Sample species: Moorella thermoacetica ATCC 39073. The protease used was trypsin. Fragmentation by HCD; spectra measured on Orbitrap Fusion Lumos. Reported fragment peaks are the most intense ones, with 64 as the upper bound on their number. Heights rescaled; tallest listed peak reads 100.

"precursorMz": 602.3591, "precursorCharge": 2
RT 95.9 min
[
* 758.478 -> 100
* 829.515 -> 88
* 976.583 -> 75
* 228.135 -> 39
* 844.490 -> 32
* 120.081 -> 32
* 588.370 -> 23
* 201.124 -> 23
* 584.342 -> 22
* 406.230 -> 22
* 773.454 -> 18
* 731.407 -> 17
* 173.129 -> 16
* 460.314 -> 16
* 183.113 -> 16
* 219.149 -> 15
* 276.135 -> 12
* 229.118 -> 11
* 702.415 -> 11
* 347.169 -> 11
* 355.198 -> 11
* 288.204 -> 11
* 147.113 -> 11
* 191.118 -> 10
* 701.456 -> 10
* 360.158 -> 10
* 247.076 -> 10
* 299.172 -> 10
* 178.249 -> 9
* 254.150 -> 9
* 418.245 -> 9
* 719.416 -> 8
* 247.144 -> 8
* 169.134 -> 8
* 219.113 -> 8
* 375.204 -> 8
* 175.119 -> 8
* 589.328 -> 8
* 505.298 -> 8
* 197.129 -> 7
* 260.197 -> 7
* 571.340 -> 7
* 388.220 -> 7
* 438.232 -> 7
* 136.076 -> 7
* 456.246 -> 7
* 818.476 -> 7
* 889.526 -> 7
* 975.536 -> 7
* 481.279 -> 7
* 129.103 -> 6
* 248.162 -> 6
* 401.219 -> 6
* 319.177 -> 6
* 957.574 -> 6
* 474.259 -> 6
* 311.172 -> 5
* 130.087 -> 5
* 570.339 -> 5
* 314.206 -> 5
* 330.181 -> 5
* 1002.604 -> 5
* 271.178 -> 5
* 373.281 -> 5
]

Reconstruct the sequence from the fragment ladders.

Since the precursor at m/z 602.3591 has charge 2+, its neutral mass is 1202.704 Da.

y series | from C-terminus | start H2O + H+ (19.018):
y1 147.113: +128.095 = K
y2 260.197: +113.084 = L/I
y3 373.281: +113.084 = L/I
y4 460.314: +87.033 = S
y5 588.370: +128.056 = Q
y6 701.456: +113.086 = L/I
y7 758.478: +57.022 = G
y8 829.515: +71.037 = A
y9 976.583: +147.068 = F
The last y ion falls 227.13 short of MH+, which corresponds to tentatively A + R, or L/I + N, or Q + V, order unknown

We read the b series from the N-terminus, starting from a proton (1.007):
b 228.135: +227.128 = tentatively A + R, or L/I + N, or Q + V, order unknown
b 375.204: +147.069 = F

The steps fix [gap 227.128]FAGLQSLLK, where a mass stands for residues that they leave open. L = Leu or Ile.

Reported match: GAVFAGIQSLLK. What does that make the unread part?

GAV weighs 227.127, for the gap of 227.128.
The whole peptide comes to 1202.702 Da, against 1202.704 measured.

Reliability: 0.99
Fragment ions:
ion	m/z
imm. F	120.081
y1-H2O+	129.103
y1-NH3+	130.087
y1+	147.113
FA-CO internal	191.118
FA internal	219.113
VF-CO internal	219.149
b3+	228.135
VF internal	247.144
y2+	260.197
FAG internal	276.135
GIQ internal	299.172
y3+	373.281
b4+	375.204
y4+	460.314
y5-NH3+	571.340
y5+	588.370
y6+	701.456
y7+	758.478
y8+	829.515
y9+	976.583
Likely also present: SILAVMGLGITK (2+, m/z 601.86): b2+ 201.124, y2+ 248.162, b3+ 314.206, y7+ 719.416, y8+ 818.476, y10+ 1002.604